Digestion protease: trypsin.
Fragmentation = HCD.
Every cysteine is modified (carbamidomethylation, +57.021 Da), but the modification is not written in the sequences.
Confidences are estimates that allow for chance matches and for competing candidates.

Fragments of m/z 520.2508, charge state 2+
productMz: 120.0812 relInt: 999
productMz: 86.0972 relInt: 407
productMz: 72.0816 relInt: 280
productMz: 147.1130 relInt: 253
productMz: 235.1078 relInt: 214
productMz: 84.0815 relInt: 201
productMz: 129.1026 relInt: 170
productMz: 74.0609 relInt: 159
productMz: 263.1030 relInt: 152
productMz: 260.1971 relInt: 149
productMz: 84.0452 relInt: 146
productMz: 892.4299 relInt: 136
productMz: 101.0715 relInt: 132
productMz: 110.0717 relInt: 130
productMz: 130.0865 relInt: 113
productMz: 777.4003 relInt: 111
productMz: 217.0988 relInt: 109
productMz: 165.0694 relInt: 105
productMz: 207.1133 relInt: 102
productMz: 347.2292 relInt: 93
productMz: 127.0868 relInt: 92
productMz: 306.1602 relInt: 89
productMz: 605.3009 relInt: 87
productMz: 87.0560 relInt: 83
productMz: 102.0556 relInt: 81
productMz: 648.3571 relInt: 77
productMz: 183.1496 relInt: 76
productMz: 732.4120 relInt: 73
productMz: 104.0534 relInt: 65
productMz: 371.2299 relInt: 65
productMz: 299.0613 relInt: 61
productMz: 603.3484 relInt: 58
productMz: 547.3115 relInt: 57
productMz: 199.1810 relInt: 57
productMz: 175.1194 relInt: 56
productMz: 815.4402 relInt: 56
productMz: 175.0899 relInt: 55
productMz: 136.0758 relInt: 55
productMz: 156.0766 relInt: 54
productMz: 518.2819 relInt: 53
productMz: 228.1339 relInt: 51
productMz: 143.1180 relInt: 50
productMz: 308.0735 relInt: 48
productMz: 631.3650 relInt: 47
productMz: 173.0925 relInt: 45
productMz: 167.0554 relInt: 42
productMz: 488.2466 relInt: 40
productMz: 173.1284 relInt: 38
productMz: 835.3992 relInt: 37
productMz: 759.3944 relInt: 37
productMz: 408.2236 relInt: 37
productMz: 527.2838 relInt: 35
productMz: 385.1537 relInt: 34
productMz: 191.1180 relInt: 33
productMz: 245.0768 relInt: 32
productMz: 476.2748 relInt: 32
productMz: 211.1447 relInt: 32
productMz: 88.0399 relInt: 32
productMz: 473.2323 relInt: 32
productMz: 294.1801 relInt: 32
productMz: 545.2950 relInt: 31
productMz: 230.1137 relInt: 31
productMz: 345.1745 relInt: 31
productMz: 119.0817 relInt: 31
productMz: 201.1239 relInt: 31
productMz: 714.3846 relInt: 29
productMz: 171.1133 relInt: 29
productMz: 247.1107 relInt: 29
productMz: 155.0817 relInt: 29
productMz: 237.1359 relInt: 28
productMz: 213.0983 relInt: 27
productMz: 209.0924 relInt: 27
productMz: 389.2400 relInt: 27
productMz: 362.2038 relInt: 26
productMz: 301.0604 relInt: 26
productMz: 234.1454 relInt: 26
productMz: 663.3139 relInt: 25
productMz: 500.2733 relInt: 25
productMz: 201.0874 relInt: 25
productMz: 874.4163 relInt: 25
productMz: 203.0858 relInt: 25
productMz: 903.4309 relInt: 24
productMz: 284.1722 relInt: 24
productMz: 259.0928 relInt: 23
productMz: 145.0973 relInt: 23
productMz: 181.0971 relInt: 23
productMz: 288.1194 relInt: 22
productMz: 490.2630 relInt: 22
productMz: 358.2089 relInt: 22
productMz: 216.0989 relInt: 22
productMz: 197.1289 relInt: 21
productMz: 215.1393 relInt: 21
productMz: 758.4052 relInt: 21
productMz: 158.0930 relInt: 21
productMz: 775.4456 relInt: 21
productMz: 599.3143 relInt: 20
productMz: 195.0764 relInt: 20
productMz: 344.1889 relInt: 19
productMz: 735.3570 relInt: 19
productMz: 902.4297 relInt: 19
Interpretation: FDETAESLK, 99%
Formula: C45H70N10O18
Theoretical neutral mass: 1038.4870 Da
Matched intensity: 50%
Precursor neutral mass: 1038.487 Da
Residues whose order the peaks leave open: none
Assigned peaks: T immonium at 74.0609; E-H2O immonium at 84.0452; K-NH3 immonium at 84.0815; L/I immonium at 86.0972; D immonium at 88.0399; E immonium at 102.0556; F immonium at 120.0812; y1-H2O at 129.1026; y1-NH3 at 130.0865; y1 at 147.1130; a2 at 235.1078; y2 at 260.1971; b2 at 263.1030; int. AES at 288.1194; y3 at 347.2292; y4 at 476.2748; y5 at 547.3115; y6 at 648.3571; y7-H2O at 759.3944; y7 at 777.4003; y8-H2O at 874.4163; y8 at 892.4299
Probably mixed in: M[Oxidation]CTIEELK [z=2] - b2 at 308.0735; y3 at 389.2400; y4 at 518.2819; y5 at 631.3650; y6 at 732.4120